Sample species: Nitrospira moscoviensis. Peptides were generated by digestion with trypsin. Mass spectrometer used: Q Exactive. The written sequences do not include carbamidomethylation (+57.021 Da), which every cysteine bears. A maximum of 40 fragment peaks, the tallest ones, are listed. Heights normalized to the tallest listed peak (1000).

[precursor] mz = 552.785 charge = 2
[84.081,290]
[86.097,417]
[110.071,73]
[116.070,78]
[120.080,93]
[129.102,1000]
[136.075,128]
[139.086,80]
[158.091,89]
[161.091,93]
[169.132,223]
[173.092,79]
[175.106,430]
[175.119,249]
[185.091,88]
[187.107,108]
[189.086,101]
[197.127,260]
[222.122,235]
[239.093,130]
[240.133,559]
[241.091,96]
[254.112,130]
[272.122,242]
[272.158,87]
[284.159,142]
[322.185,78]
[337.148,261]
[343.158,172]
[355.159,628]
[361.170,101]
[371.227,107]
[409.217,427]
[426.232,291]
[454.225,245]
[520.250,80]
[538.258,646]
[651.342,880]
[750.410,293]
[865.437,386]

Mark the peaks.
175.119 y1+ +R; 322.185 y2+ +F; 409.217 y3+ +S; 538.258 y4+ +E; 651.342 y5+ +L; 750.410 y6+ +V; 865.437 y7+ +D; 240.133 b2+ +[Gln->pyro-Glu]-QK; 355.159 b3+ +D; 454.225 b4+ +V; 284.159 b5++ +L; 158.091 y1-NH3+; 520.250 y4-H2O+; 222.122 b2-H2O+; 337.148 b3-H2O+; 426.232 a4+; 84.081 imm(K-NH3); 86.097 imm(L/I); 120.080 imm(F)

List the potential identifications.
[Gln->pyro-Glu]-QKDVLESFR
Reliability: firm, 99%